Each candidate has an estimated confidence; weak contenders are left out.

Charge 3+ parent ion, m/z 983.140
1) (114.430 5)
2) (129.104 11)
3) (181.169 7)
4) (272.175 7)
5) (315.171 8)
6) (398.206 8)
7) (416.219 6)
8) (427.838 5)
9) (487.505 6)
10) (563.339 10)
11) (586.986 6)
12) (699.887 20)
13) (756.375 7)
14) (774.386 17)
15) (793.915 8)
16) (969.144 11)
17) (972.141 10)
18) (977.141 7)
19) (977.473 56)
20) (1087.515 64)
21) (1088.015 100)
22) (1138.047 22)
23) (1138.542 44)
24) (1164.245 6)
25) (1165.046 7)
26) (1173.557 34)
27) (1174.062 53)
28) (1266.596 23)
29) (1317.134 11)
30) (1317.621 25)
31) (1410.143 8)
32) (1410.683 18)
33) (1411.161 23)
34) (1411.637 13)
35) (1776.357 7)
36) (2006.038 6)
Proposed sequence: KGETWATPNC[Carbamidomethyl]SEATC[Carbamidomethyl]EGNNVISLRPR, 90%
Modifications: carbamidomethylation on C10 and carbamidomethylation on C15
Calculated monoisotopic mass: 2946.3712 Da
From protein: Mucin-5AC (MUC5AC, P98088)
Measured neutral mass: 2946.398 Da
Residues whose order the peaks leave open: G2-E3, P8-E12, A13-E16, G17-R24, P25-R26
Ions assigned: 272.18 is y2, 315.17 is b3, 398.21 is b4-H2O, 416.22 is b4, 563.34 is y10 2+, 756.38 is b7-H2O, 774.39 is b7, 793.92 is y14 2+, 977.14 is p-H2O 3+, 977.47 is p-NH3 3+, 1087.52 is y19 2+, 1088.02 is y19 2+ 13C, 1138.05 is y20 2+, 1138.54 is y20 2+ 13C, 1165.05 is y21-NH3 2+, 1173.56 is y21 2+, 1174.06 is y21 2+ 13C, 1266.60 is y22 2+, 1317.13 is y23 2+, 1410.14 is y25 2+

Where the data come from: The origin of the sample is Homo sapiens. Sample details: material: cell line. The protease used was trypsin. Fragmentation method: HCD.